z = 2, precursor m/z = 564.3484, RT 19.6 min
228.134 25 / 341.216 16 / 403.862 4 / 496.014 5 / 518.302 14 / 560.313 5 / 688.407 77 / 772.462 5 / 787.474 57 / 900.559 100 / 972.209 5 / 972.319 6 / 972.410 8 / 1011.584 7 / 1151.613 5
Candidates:
  VQLVGIQSRK | good, 90%
PTMs: none
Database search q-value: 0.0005
Neutral mass: 1126.682 Da
Order not shown by the fragments: V1-Q2, G5-I6, Q7-K10
Ion assignments:
228.13 b2
341.22 b3
518.30 y4
688.41 y6
787.47 y7
900.56 y8
1011.58 y9-17

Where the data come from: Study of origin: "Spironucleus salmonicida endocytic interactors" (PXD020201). This one is from Spironucleus salmonicida. Cleavage enzyme: trypsin. The peptides were measured on Orbitrap Fusion Lumos.